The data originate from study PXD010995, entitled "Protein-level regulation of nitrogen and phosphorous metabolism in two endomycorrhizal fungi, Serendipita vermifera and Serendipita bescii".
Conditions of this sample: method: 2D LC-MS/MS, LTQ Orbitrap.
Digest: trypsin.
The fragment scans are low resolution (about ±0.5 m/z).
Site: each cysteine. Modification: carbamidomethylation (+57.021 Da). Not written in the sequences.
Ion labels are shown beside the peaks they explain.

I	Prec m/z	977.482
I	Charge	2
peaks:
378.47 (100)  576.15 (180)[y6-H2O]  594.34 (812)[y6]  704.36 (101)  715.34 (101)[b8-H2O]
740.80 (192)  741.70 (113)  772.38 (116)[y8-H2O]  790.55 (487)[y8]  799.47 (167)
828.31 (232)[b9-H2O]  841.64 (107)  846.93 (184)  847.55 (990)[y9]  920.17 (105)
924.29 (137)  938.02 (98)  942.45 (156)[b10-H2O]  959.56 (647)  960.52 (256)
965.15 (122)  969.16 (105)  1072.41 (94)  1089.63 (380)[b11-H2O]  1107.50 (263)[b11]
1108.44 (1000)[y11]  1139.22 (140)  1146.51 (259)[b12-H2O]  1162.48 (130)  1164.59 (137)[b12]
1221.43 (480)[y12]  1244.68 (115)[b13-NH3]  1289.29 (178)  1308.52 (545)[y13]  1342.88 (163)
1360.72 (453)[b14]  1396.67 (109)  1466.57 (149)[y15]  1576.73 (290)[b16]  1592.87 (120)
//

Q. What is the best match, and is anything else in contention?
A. {"ALTMAASSINFGPVSEGSSK": "confident, 99%"}

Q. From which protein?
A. Peptidase A1 domain-containing protein (M408DRAFT_177621, A0A0C2WKB8), residues 354 to 373.